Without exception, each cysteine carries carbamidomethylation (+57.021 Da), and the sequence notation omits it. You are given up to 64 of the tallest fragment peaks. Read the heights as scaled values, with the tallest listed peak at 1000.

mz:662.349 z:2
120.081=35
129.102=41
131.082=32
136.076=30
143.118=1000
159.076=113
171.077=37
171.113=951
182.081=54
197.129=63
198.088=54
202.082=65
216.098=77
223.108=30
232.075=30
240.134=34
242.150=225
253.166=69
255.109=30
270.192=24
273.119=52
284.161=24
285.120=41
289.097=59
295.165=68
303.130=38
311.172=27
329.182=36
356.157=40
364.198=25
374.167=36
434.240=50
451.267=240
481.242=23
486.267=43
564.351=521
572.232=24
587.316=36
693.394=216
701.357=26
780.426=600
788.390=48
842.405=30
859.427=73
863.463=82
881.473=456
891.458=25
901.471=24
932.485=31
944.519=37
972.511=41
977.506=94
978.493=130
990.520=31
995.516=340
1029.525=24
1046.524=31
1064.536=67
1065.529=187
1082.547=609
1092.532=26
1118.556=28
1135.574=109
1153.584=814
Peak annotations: [(182.081, "y1 +Y"), (295.165, "y2 +L"), (451.267, "y3 +R"), (564.351, "y4 +I"), (693.394, "y5 +E"), (780.426, "y6 +S"), (881.473, "y7 +T"), (995.516, "y8 +N"), (1082.547, "y9 +S"), (1153.584, "y10 +A"), (171.113, "b2 +AV"), (242.150, "b3 +A"), (329.182, "b4 +S"), (1029.525, "b10"), (434.240, "y3-NH3"), (863.463, "y7-H2O"), (977.506, "y8-H2O"), (978.493, "y8-NH3"), (1064.536, "y9-H2O"), (1065.529, "y9-NH3"), (1135.574, "y10-H2O"), (311.172, "b4-H2O"), (143.118, "a2"), (131.082, "int AS-CO"), (159.076, "int AS"), (198.088, "int NT-H2O"), (202.082, "int SN"), (216.098, "int NT"), (255.109, "int ASN-H2O"), (270.192, "int IR"), (273.119, "int ASN"), (285.120, "int SNT-H2O"), (303.130, "int SNT"), (374.167, "int ASNT"), (486.267, "int SEIR"), (136.076, "immonium Y")]
Match: AVASNTSEIRLY (99%)
Elemental formula: C57H94N16O20
Calculated mass: 1322.6830 Da
Share of listed intensity explained: 88%
Backbone bonds with an ion: 10 of 11
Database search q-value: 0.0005
Protein: U3 small nucleolar RNA-associated protein 13 C-terminal domain-containing protein (CELE_Y53C12B.1, O18215)
Species: Caenorhabditis elegans
Specificity: one end was not made by the enzyme
Order taken from the database: A1-V2

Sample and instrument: The sample was obtained from Caenorhabditis elegans. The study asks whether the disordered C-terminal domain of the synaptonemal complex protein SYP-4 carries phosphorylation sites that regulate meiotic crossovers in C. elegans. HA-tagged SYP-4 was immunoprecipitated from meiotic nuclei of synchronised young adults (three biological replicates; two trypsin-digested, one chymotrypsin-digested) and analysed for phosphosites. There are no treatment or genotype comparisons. Cleaved with chymotrypsin.